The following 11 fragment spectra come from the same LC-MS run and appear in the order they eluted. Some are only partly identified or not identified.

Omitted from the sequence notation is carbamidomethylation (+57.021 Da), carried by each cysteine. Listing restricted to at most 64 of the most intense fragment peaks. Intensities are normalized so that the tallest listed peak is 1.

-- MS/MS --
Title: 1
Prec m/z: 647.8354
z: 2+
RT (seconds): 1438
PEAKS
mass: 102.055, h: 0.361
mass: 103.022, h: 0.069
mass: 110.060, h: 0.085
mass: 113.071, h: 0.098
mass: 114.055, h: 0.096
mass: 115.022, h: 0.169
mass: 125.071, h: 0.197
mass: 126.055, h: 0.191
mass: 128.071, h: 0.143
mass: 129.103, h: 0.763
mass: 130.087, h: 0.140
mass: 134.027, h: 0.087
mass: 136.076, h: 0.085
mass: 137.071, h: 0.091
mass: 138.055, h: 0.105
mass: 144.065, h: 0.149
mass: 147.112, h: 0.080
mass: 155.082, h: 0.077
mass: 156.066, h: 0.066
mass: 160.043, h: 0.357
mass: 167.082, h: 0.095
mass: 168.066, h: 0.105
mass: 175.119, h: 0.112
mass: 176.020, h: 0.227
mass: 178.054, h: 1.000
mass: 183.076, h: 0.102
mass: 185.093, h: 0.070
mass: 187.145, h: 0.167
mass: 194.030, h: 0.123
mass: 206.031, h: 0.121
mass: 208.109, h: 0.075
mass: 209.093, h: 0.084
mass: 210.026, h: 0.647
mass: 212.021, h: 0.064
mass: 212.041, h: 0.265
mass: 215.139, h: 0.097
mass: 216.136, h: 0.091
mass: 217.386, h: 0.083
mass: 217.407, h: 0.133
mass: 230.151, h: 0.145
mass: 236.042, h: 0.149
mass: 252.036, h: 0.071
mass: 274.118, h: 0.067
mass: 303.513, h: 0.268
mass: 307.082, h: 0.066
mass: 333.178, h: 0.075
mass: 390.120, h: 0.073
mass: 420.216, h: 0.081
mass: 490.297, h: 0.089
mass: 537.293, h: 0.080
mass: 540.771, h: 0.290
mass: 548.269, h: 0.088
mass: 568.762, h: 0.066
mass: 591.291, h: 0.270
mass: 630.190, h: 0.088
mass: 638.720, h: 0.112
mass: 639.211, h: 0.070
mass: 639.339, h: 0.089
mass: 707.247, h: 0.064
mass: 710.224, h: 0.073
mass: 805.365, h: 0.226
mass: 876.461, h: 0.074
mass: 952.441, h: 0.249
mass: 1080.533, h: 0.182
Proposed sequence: ITKFEQQSKGE
Confidence: probable, 90%
PTMs: none
Mass error: -0.2 ppm
Backbone bonds with an ion: 6 of 10
Protein: PspC domain-containing protein (KB449_21305, A0ABT6TLS7)
Residues the ladder does not order: E5-Q6, Q7-S8, K9-E11
Matched peaks: 102.055 immonium E, 187.145 a2, 215.139 b2, 333.178 y3, 490.297 b4, 537.293 b9-NH3++, 540.771 y9++, 548.269 y5, 591.291 y10++, 805.365 y7, 952.441 y8, 1080.533 y9

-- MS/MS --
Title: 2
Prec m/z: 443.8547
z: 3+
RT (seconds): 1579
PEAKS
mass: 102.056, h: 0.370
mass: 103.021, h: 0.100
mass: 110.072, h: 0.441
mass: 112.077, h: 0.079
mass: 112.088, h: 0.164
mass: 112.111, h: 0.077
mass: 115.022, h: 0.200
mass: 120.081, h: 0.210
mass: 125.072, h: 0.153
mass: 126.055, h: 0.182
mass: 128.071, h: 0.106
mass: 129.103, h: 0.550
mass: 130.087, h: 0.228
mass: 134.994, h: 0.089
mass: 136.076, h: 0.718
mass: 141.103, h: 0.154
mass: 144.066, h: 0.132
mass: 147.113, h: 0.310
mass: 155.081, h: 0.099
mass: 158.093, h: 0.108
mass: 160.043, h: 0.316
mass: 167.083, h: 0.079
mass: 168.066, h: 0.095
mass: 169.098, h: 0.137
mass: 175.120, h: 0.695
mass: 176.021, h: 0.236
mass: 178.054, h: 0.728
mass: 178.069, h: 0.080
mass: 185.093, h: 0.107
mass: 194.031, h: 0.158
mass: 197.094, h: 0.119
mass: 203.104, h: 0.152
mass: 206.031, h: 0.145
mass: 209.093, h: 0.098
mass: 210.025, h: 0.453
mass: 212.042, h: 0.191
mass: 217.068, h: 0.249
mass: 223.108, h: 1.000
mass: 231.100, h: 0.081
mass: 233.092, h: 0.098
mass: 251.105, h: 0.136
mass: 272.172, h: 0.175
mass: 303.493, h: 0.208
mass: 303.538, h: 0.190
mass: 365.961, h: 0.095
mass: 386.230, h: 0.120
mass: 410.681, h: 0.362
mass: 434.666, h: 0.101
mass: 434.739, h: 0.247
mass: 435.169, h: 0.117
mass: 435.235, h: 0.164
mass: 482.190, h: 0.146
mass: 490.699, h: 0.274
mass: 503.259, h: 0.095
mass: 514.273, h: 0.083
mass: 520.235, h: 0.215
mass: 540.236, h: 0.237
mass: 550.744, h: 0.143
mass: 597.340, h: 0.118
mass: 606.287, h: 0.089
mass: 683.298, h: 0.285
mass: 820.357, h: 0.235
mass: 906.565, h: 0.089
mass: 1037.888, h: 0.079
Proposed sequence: SYVCHYCNAR
Confidence: probable, 95%
PTMs: only the fixed ones
Mass error: +2.4 ppm
Backbone bonds with an ion: 6 of 9
Residues the ladder does not order: S1-Y2, C7-A9
Matched peaks: 110.072 immonium H, 112.088 immonium R-NH3, 136.076 immonium Y, 158.093 y1-NH3, 175.120 y1, 223.108 a2, 233.092 b2-H2O, 251.105 b2, 410.681 y6++, 482.190 y7-NH3++, 490.699 y7++, 520.235 y4, 540.236 y8++, 683.298 y5, 820.357 y6

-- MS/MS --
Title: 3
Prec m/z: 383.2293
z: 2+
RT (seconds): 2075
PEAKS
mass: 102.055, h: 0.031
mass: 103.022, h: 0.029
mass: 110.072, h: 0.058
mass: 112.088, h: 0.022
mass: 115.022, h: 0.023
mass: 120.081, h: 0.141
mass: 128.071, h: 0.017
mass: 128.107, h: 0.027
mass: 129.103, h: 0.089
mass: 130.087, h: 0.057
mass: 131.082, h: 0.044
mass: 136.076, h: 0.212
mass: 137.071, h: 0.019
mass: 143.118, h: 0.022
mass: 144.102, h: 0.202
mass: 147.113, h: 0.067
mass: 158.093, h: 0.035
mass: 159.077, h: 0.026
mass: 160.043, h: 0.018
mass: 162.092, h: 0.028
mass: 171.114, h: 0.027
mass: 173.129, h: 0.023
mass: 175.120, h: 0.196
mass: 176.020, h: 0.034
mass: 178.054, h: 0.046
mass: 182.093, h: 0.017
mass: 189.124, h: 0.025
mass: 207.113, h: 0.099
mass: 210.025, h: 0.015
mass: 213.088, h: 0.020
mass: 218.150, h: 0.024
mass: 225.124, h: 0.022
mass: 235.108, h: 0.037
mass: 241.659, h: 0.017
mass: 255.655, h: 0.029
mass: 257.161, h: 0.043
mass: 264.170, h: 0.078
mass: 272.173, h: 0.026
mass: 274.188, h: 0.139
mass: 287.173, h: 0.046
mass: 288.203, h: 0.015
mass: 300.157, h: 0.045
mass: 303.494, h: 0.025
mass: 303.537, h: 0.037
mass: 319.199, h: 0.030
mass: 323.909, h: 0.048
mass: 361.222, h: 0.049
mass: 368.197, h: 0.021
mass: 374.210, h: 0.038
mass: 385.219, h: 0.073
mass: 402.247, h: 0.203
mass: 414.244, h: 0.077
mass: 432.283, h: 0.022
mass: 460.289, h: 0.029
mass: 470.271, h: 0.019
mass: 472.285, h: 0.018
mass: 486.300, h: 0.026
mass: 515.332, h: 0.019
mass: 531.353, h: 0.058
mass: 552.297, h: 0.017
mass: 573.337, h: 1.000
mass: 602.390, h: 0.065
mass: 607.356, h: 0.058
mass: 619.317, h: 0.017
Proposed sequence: YAVLTAK
Confidence: probable, 95%
PTMs: none
Mass error: +1.1 ppm
Backbone bonds with an ion: 6 of 6
Residues the ladder does not order: none
Matched peaks: 129.103 y1-H2O, 130.087 y1-NH3, 136.076 immonium Y, 147.113 y1, 207.113 a2, 218.150 y2, 235.108 b2, 319.199 y3, 432.283 y4, 531.353 y5, 602.390 y6

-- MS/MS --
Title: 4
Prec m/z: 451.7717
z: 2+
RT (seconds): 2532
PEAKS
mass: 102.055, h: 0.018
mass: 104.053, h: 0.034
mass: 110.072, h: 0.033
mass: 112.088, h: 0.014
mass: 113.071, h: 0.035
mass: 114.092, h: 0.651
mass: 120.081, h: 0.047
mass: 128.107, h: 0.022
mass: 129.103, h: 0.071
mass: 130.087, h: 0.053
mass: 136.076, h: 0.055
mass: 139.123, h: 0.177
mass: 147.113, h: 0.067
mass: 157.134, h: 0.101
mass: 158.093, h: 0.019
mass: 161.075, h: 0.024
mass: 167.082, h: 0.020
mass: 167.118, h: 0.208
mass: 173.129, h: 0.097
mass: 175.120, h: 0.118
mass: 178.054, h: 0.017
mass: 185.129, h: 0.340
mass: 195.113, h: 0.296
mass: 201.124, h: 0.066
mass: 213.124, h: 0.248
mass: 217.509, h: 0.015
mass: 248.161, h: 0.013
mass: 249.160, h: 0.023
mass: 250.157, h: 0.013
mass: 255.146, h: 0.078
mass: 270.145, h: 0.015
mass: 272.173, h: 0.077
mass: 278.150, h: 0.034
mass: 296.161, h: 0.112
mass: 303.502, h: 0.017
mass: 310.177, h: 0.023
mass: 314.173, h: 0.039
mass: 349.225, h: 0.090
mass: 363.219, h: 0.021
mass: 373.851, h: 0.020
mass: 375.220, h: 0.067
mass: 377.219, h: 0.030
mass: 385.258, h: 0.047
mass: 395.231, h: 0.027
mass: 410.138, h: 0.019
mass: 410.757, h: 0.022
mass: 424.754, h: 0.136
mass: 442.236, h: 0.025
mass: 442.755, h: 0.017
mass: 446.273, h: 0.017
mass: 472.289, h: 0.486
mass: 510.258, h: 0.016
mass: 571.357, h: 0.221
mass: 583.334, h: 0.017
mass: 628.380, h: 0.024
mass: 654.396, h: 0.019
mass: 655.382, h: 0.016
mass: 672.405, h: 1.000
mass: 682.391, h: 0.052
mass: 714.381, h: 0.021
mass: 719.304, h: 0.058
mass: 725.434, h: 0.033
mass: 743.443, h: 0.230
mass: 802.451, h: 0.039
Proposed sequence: no confident match

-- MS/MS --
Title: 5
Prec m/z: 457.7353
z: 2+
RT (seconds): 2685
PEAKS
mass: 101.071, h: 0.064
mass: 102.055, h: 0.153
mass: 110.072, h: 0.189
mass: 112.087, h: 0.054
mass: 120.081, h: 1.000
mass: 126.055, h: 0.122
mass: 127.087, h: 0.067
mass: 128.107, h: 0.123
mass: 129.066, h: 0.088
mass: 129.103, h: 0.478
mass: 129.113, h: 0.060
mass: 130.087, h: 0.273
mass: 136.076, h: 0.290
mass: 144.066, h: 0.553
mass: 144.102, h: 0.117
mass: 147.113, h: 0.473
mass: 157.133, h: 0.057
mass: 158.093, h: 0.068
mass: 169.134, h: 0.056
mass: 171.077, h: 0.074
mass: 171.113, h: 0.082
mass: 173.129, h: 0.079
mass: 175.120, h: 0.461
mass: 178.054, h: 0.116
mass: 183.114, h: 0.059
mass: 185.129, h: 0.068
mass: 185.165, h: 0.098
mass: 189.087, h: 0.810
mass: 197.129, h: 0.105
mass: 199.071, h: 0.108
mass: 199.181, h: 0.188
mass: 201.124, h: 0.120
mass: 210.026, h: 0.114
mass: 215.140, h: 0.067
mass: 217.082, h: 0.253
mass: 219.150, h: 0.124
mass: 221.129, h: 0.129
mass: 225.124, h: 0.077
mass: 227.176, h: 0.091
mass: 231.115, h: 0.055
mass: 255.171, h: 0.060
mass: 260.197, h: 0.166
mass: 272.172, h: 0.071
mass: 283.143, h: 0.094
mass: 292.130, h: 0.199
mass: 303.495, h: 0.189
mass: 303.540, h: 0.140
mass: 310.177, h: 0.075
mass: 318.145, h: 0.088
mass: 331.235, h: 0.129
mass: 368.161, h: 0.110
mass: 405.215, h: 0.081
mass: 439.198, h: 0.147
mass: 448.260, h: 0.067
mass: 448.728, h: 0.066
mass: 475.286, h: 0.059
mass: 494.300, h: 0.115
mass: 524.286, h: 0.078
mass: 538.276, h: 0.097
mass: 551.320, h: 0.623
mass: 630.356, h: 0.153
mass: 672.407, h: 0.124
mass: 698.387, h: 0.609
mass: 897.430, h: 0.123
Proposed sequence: DTFGYALK
Confidence: probable, 95%
PTMs: none
Mass error: +1.7 ppm
Backbone bonds with an ion: 6 of 7
Protein: Nicotinamide phosphoribosyltransferase (KB449_27480, A0ABT6TPE8)
Residues the ladder does not order: D1-T2
Matched peaks: 120.081 immonium F, 129.103 y1-H2O, 130.087 y1-NH3, 136.076 immonium Y, 147.113 y1, 157.133 internal-AL-CO, 185.129 internal-AL, 189.087 a2, 199.071 b2-H2O, 217.082 b2, 260.197 y2, 292.130 internal-GYA, 331.235 y3, 368.161 internal-FGY, 405.215 internal-GYAL, 439.198 internal-FGYA, 448.728 parent-H2O++, 494.300 y4, 551.320 y5, 698.387 y6

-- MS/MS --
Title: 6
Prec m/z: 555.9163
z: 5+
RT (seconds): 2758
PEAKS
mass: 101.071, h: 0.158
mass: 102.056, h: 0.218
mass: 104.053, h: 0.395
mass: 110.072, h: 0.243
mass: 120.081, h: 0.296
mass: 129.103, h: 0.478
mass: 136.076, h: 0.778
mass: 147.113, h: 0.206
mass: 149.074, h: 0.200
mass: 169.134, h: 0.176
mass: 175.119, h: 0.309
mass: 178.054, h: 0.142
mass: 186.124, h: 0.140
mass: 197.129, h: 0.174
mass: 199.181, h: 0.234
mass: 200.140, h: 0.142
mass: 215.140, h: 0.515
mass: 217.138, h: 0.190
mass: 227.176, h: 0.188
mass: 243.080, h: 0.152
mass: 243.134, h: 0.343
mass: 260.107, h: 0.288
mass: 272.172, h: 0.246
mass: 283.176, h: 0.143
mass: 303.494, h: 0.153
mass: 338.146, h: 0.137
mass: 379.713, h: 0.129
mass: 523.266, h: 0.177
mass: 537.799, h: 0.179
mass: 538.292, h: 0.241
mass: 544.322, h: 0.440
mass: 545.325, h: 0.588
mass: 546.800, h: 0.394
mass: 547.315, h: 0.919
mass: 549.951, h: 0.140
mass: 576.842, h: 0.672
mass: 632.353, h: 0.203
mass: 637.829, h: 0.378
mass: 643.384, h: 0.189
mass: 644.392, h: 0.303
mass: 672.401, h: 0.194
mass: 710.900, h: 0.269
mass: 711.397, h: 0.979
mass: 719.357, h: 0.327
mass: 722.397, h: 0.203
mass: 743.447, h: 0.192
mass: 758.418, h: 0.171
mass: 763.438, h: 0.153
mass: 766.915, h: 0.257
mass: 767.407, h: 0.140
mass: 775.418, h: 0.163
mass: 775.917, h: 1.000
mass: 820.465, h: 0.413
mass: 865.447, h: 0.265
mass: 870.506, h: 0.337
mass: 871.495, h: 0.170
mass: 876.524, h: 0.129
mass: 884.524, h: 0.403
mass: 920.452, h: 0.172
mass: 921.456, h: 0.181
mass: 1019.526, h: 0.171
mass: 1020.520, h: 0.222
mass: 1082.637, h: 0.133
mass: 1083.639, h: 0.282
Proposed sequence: MQPKPNIVDLPVYQPGKPIEEVKR
Confidence: likely, 80%
Could also be: anything else [unlikely, 20%]
Matched peaks: 101.071 immonium Q, 102.056 immonium E, 104.053 immonium M, 136.076 immonium Y, 175.119 y1, 243.080 b2-NH3, 243.134 b4++, 260.107 b2, 283.176 internal-PGK, 547.315 y14+++, 576.842 y10++, 632.353 y11-NH3++, 722.397 y12++, 820.465 y14++, 870.506 y7

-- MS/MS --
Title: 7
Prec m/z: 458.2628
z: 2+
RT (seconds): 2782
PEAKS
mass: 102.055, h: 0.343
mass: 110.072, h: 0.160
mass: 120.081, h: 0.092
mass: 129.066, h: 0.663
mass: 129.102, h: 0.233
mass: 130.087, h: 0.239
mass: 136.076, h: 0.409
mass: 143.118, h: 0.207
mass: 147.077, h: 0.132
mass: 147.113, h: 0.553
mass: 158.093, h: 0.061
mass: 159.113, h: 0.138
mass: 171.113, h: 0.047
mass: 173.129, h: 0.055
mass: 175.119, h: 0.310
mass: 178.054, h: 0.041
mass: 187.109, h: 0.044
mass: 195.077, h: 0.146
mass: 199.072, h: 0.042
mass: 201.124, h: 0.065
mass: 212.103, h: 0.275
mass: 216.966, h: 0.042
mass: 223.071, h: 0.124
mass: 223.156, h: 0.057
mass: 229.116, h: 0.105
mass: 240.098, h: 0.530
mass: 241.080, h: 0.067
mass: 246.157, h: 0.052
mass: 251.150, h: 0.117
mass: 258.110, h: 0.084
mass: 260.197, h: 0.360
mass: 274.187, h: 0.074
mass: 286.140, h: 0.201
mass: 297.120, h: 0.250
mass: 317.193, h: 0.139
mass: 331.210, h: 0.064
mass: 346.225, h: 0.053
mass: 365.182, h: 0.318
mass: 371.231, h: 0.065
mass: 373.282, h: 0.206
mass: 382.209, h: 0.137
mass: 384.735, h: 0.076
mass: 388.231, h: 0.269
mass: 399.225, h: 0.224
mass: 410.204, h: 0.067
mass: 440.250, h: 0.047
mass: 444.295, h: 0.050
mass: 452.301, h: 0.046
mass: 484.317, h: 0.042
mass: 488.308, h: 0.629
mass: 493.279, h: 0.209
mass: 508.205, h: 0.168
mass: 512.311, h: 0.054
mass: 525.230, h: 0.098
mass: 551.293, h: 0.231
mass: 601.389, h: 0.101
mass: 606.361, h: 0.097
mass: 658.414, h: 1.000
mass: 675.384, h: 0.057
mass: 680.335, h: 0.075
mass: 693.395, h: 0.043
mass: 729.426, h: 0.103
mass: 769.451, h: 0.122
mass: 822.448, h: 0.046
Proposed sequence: EQGIDLLK
Confidence: confident, 98%
PTMs: none
Mass error: +4.1 ppm
Backbone bonds with an ion: 6 of 7
Protein: Chaperone protein DnaK (dnaK, A0ABT6TL40)
Residues the ladder does not order: E1-Q2
Matched peaks: 102.055 a1, 129.102 y1-H2O, 130.087 y1-NH3, 143.118 internal-GI-CO, 147.113 y1, 171.113 internal-GI, 201.124 internal-ID-CO, 229.116 internal-ID, 240.098 b2-H2O, 241.080 b2-NH3, 258.110 b2, 260.197 y2, 286.140 internal-GID, 297.120 b3-H2O, 373.282 y3, 384.735 y7-H2O++, 399.225 internal-GIDL, 410.204 b4-H2O, 488.308 y4, 525.230 b5-H2O, 601.389 y5, 658.414 y6, 769.451 y7-NH3

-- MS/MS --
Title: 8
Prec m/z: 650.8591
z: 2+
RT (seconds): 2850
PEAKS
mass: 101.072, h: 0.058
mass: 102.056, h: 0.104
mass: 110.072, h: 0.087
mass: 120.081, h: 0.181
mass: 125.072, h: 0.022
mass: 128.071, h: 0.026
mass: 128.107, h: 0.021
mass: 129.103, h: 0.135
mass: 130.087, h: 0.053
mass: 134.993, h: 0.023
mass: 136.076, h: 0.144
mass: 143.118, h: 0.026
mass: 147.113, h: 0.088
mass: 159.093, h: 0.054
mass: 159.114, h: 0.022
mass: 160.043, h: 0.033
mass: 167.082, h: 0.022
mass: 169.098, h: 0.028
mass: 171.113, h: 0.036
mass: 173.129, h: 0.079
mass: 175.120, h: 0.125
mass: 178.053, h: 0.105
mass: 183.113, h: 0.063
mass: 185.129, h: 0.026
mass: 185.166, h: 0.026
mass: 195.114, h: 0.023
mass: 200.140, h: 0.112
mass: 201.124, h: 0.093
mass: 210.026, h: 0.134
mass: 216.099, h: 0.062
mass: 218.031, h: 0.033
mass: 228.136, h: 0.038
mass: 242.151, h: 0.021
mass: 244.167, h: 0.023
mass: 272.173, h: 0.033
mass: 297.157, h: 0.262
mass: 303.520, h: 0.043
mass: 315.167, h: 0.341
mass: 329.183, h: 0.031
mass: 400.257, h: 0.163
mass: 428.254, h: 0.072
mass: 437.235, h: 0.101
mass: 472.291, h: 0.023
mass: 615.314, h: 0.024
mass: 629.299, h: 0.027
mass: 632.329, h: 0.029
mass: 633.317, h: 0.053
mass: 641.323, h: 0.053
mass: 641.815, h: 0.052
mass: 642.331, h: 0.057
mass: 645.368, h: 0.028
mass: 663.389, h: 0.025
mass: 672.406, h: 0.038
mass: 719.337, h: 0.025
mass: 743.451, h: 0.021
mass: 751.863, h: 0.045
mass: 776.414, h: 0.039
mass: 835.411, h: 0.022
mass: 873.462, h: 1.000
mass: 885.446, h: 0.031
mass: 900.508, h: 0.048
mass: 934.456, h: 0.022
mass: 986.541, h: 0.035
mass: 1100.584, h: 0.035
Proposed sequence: VTNIPMANLATR
Confidence: probable, 90%
PTMs: none
Mass error: +5.2 ppm
Backbone bonds with an ion: 6 of 11
Protein: Carbamoyl phosphate synthase large chain (carB, A0ABT6TIZ2)
Residues the ladder does not order: V1-T2, A7-T11
Matched peaks: 173.129 a2, 175.120 y1, 183.113 b2-H2O, 185.129 internal-LA, 200.140 internal-NI-CO, 201.124 b2, 216.099 internal-TN, 228.136 internal-NI, 297.157 b3-H2O, 315.167 b3, 329.183 internal-TNI, 400.257 a4, 428.254 b4, 437.235 y8++, 645.368 y6, 776.414 y7, 873.462 y8, 986.541 y9, 1100.584 y10

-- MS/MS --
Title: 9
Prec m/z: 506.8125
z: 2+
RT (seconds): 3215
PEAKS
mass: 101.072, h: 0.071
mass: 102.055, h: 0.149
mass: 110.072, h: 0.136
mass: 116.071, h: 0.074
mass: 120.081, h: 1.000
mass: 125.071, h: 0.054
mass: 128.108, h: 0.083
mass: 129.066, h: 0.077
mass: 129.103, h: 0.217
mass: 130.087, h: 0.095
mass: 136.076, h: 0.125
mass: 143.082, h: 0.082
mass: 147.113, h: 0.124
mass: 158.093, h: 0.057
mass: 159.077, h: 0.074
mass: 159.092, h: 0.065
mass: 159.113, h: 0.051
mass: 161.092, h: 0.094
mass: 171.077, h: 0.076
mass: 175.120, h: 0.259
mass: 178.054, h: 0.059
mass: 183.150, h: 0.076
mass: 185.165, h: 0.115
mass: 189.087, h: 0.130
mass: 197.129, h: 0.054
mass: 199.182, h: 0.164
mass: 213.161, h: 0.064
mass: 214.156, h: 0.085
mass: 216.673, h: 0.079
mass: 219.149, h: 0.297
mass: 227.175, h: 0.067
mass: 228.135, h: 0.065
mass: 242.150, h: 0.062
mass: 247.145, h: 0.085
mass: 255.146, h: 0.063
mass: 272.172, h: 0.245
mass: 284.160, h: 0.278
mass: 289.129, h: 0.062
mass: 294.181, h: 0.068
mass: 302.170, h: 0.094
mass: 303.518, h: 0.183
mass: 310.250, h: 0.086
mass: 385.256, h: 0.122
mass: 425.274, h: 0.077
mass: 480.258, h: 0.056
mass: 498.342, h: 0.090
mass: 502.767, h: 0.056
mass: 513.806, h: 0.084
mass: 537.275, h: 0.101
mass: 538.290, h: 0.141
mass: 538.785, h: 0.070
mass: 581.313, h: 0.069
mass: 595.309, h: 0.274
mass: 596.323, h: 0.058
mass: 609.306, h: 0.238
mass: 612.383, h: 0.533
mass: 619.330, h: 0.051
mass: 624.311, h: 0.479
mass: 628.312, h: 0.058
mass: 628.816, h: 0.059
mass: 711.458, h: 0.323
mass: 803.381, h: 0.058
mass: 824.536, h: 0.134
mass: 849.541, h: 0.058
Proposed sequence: STLVNLIPR
Confidence: confident, 98%
PTMs: none
Mass error: +2.7 ppm
Backbone bonds with an ion: 7 of 8
Protein: ABC transporter ATP-binding protein (KB449_10060, A0ABT6TEQ7)
Residues the ladder does not order: S1-T2
Matched peaks: 158.093 y1-NH3, 161.092 a2, 171.077 b2-H2O, 175.120 y1, 189.087 b2, 255.146 y2-NH3, 272.172 y2, 284.160 b3-H2O, 302.170 b3, 385.256 y3, 498.342 y4, 612.383 y5, 711.458 y6, 824.536 y7

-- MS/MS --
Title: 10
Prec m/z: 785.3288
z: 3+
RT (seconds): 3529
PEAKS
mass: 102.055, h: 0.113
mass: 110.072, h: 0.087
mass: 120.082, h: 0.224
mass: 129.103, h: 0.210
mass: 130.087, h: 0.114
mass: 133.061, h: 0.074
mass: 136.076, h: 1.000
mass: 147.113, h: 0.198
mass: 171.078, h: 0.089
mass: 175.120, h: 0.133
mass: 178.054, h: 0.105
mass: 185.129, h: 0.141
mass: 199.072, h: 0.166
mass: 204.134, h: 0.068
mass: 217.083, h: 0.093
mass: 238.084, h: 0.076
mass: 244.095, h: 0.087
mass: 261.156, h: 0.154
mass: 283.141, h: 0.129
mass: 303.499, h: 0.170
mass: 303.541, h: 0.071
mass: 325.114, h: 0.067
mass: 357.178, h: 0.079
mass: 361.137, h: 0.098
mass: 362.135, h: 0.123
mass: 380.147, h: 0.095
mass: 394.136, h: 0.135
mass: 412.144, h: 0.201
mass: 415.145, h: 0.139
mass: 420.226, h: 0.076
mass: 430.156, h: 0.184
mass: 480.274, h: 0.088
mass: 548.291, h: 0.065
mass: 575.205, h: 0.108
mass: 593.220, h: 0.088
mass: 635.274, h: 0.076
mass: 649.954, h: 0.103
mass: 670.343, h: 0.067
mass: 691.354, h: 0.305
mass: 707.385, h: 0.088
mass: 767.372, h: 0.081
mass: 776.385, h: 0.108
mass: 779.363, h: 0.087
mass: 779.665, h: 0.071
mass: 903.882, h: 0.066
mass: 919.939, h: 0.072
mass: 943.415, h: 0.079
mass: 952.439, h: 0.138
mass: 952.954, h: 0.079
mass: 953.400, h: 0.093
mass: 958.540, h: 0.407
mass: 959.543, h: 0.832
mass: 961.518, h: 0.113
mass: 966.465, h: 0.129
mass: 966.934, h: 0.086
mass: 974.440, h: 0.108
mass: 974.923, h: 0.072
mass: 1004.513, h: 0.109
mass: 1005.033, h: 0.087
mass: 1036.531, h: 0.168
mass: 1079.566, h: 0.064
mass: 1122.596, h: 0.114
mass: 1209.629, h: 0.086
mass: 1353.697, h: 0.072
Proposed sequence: unassigned

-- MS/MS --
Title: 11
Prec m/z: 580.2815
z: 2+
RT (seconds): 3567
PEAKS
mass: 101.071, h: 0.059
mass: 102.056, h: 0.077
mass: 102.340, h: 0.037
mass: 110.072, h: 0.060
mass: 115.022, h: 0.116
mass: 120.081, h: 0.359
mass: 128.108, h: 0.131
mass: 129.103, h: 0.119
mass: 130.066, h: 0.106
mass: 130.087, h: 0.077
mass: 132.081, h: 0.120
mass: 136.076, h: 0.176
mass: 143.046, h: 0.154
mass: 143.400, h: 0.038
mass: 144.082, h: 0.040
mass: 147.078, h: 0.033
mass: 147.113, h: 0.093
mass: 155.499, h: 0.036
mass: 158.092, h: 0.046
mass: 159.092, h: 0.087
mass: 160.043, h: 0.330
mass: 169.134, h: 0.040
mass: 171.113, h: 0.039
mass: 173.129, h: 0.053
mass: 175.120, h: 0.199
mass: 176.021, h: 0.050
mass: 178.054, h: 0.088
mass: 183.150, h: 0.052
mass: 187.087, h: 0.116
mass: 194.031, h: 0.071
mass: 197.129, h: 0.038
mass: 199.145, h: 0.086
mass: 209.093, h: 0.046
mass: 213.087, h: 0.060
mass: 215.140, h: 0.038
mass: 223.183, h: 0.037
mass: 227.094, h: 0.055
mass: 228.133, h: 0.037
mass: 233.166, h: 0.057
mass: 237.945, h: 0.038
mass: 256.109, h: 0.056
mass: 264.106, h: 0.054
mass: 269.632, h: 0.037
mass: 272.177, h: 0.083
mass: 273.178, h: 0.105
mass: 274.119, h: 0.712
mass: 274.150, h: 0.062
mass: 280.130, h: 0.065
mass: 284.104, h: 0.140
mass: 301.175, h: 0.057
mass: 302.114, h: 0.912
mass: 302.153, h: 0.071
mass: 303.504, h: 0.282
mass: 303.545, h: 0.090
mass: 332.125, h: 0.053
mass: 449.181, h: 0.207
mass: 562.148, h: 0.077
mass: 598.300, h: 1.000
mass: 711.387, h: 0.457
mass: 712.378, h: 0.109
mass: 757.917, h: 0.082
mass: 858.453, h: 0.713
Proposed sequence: DWFLPYYR
Confidence: possible, 60%
Could also be: anything else [possible, 40%]
Matched peaks: 120.081 immonium F, 136.076 immonium Y, 158.092 y1-NH3, 159.092 immonium W, 175.120 y1, 274.119 a2, 284.104 b2-H2O, 302.114 b2, 449.181 b3, 598.300 y4, 711.387 y5, 858.453 y6

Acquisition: The sample is from Cohnella sp. A xanthan-degrading Cohnella sp. isolate from spoiled food thickener was grown on LB, glucose mineral medium or xanthan mineral medium. Culture supernatant secretomes (three biological replicates per medium) were compared by label-free proteomics to find xanthan-induced enzymes, leading to the xanthanase CspXan9 and its novel CBM66 xanthan-binding module. The proteins had been digested by trypsin. Acquired on Q Exactive HF with HCD.